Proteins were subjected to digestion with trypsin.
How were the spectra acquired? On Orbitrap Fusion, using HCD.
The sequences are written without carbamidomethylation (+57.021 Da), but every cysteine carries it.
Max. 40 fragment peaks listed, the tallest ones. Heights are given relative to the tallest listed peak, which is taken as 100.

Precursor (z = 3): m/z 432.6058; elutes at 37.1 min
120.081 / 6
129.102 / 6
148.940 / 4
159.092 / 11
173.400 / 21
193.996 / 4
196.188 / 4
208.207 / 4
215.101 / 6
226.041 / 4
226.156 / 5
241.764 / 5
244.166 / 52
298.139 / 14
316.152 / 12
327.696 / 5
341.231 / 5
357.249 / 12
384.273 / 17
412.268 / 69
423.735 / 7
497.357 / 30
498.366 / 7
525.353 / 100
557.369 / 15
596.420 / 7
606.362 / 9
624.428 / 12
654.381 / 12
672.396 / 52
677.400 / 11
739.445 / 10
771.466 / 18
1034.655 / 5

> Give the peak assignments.
- 244.166: y(2)
- 357.249: y(3)
- 557.369: y(5)
- 672.396: y(6)
- 771.466: y(7)
- 341.231: b(3)
- 412.268: b(4)
- 525.353: b(5)
- 624.428: b(6)
- 739.445: b(7)
- 129.102: y(1)-18
- 226.156: y(2)-18
- 654.381: y(6)-18
- 327.696: y(6)-18(2+)
- 384.273: a(4)
- 497.357: a(5)
- 215.101: int. VD
- 298.139: int. VDT-18
- 316.152: int. VDT

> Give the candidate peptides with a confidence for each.
RALAIVDTVLPK - 99%

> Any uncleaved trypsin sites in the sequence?
1, after R1.

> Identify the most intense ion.
m/z 525.353: b(5), the first 5 residues (RALAI), charge 1+.

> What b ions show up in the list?
b3, b4, b5, b6 and b7.